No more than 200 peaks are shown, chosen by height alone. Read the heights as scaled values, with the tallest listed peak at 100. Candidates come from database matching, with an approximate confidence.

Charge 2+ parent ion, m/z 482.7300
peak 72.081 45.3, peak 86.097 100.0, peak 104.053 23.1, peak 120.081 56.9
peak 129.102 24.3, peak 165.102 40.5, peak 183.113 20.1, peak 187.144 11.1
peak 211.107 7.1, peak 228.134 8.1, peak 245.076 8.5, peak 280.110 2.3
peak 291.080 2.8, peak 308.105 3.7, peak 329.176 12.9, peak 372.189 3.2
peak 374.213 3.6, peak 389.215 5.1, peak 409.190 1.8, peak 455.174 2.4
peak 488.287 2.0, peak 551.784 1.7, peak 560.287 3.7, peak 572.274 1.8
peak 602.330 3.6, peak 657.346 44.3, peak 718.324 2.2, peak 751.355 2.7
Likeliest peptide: FC(+57.02)PWAQR
ID confidence: 90%
Modified residues: carbamidomethylation on C2 | Chemical formula: C44H61N13O10S | Calculated monoisotopic mass: 963.4385 Da | Error: +7.2 ppm | Share of listed intensity explained: 29% | Backbone bonds with an ion: 4 of 6 | Protein match: Glutathione S-transferase omega (C02D5.4, D7SFI3) | Organism: Caenorhabditis elegans | Neutral mass: 963.445 Da | Stretches of unproven order: A5-R7
Annotation: imm. F = 120.081, a2 = 280.110, b2 = 308.105, y5 2+ = 329.176, y3 = 374.213, y6 2+ = 409.190, y4 = 560.287, y5 = 657.346

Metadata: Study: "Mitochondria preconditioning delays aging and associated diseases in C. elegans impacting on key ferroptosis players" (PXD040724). organism=Caenorhabditis elegans. Recorded for this sample: material: whole worms; extract: tryptic digest of worm lysate. Digestion enzyme: trypsin. The data come from Q Exactive.